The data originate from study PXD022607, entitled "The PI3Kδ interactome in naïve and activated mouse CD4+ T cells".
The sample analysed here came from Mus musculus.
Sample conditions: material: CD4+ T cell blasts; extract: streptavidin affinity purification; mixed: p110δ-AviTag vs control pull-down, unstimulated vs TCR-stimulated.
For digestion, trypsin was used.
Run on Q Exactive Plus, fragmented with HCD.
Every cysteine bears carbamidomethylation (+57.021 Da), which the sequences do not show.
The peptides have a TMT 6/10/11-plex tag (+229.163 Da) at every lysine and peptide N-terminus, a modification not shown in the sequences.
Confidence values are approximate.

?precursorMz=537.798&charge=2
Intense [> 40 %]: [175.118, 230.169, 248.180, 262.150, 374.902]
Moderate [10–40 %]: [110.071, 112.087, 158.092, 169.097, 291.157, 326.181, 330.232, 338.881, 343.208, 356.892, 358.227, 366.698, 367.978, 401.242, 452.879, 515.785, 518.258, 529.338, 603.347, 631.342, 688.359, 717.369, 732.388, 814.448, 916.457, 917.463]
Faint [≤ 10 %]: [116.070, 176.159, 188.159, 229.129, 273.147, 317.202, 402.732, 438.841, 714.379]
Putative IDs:
* QCLTPAR: 99%
PTMs: only the fixed ones
Formula: C42[13C]4H80N13[15N]O13S
Monoisotopic mass: 1073.5855 Da
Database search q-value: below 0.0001
Protein: ATP-binding cassette sub-family D member 1 (Abcd1, P48410)
Protein positions: 38-44
Observed mass: 1073.581 Da
Order not shown by the fragments: P5-A6
Peak identities: y1 at 175.118, intact tag at 230.169, y3-NH3 at 326.181, b4 at 732.388, b2 at 518.258, b1 at 358.227, b3 at 631.342, y1-NH3 at 158.092, y3 at 343.208, a1 at 330.232, y6 at 717.369, a3 at 603.347, imm. R-NH3 at 112.087, b4-H2O at 714.379, y2-NH3 at 229.129